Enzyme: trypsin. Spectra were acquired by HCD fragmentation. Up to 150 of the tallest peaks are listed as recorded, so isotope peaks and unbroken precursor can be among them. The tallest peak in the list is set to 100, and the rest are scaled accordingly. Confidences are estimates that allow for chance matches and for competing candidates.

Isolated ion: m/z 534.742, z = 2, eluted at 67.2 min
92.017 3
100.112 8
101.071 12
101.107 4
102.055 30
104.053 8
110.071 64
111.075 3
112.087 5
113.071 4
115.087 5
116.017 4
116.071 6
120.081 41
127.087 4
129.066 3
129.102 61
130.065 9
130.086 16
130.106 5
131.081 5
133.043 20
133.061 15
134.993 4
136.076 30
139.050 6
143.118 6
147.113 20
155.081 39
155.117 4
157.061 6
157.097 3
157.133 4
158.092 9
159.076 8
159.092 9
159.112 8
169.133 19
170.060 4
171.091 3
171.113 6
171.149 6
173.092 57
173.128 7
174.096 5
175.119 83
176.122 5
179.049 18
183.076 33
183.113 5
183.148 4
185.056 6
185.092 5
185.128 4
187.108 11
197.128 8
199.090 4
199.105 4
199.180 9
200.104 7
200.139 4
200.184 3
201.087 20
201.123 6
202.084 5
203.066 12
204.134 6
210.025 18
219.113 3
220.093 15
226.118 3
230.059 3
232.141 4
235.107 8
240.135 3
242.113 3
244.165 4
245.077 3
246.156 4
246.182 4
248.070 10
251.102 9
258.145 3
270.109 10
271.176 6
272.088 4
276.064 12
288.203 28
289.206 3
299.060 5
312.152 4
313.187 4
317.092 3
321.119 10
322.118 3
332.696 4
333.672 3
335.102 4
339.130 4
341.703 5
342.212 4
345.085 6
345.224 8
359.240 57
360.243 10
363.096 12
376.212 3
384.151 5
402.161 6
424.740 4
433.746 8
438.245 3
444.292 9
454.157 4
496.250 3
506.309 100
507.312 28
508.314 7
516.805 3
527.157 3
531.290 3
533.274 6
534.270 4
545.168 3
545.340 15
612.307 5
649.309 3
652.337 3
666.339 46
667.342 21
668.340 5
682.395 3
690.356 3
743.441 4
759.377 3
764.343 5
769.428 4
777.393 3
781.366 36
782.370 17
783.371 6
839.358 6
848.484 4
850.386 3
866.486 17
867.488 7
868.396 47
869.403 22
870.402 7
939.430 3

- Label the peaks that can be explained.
  * 175.12 = y1
* 288.20 = y2
* 359.24 = y3
* 506.31 = y4
* 666.34 = y5
* 333.67 = y5(2+)
* 781.37 = y6
* 868.40 = y7
* 939.43 = y8
* 201.09 = b2
* 158.09 = y1-NH3
* 271.18 = y2-NH3
* 342.21 = y3-NH3
* 649.31 = y5-NH3
* 764.34 = y6-NH3
* 850.39 = y7-H2O
* 183.08 = b2-H2O
* 270.11 = b3-H2O
* 545.17 = b5-H2O
* 102.06 = a1
* 173.09 = a2
* 131.08 = int(AS-CO)
* 157.13 = int(AI-CO)
* 159.08 = int(AS)
* 185.06 = int(SN(+0.98)-H2O)
* 185.13 = int(AI)
* 203.07 = int(SN(+0.98))
* 219.11 = int(FA)
* 248.07 = int(N(+0.98)C(+57.02)-CO)
* 276.06 = int(N(+0.98)C(+57.02))
* 345.09 = int(SN(+0.98)C(+57.02)-H2O)
* 363.10 = int(SN(+0.98)C(+57.02))
* 112.09 = imm. R-NH3
* 120.08 = imm. F
* 133.04 = imm. C(cam)
* 174.10 = a2 iso1
* 176.12 = y1 iso1
* 289.21 = y2 iso1
* 360.24 = y3 iso1
* 507.31 = y4 iso1
* 508.31 = y4 iso2
* 667.34 = y5 iso1
* 668.34 = y5 iso2
* 782.37 = y6 iso1
* 783.37 = y6 iso2
* 869.40 = y7 iso1
* 870.40 = y7 iso2

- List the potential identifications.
  EASN(+0.98)C(+57.02)FAIR
Chance of being right: 0.99
Competing matches: none found

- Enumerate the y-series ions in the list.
  y1, y2, y3, y4, y5, y6, y7 and y8.

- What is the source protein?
  Integral membrane protein 2B (ITM2B, Q9Y287), residues 244 to 252.

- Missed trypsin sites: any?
  No missed cleavages.